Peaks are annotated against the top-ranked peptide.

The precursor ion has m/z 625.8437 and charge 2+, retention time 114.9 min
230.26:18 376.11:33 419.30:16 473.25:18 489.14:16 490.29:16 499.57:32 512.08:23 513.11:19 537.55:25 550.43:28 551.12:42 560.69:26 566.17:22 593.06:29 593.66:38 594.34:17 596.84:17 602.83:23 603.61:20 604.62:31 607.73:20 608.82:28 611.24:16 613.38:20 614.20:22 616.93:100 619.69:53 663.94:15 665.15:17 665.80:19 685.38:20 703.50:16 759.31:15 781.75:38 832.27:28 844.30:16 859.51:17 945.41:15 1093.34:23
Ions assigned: y3 +LMR at 419.30; b2 +[+229.1629]-QM at 489.14; b4 +LT at 703.50; b5 +E at 832.27; b6 +L at 945.41; b4-H2O at 685.38; precursor-H2O^2 at 616.93
Top hit: [+229.1629]-QMLTELMR
Probability correct: 0.95
Not ruled out: nothing close
PTMs: a TMT 6/10/11-plex tag on the N-terminus
Precursor mass error: +0.2 ppm
Intensity explained: 21%
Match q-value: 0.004
From protein: Pericentriolar material 1 protein (Pcm1, Q9R0L6)
Protein positions: 1074-1081
Residues the ladder does not order: Q1-M2, L3-T4, M7-R8

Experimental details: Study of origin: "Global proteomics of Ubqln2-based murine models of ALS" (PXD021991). The study's record names Homo sapiens and Mus musculus. Experimental condition: material: hippocampus; tmt channels: Ubqln2 knockout and wild type littermates mixed; method: TMT10-plex SPS-MS3, Orbitrap Fusion; fraction: 5. The protein sample was treated with trypsin for digestion. The technique used to fragment the peptides was CID. Fragment m/z values are accurate only to about 0.5.